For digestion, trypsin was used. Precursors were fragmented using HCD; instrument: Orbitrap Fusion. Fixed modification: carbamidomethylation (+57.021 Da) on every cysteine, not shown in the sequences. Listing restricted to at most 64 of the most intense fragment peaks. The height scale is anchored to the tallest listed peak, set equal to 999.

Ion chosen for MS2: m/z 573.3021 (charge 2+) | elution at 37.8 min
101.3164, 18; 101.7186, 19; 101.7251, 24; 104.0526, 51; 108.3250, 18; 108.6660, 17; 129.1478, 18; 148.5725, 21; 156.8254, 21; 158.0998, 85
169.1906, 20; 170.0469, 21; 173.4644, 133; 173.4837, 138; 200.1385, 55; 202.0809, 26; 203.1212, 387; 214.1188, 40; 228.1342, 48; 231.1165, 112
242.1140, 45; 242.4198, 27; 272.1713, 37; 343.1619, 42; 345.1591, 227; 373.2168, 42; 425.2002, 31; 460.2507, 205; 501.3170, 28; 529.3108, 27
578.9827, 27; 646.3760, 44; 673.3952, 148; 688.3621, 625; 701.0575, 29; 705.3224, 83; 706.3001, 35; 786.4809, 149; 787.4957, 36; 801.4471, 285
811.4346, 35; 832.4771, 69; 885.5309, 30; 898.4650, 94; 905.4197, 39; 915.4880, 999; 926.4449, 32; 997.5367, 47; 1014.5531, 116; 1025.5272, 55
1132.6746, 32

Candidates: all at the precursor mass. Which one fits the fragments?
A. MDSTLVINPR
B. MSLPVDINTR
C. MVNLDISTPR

C

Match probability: 99%
Fragment annotation: 915.4880 (y8); 688.3621 (y6); 203.1212 (a2); 801.4471 (y7); 345.1591 (b3); 460.2507 (y4); 1014.5531 (y9); 231.1165 (b2); 898.4650 (y8-NH3); 200.1385 (internal NL-CO); 104.0526 (imm. M); 228.1342 (internal NL); 997.5367 (y9-NH3); 373.2168 (y3); 343.1619 (internal NLD); 214.1188 (internal VN); 272.1713 (y2)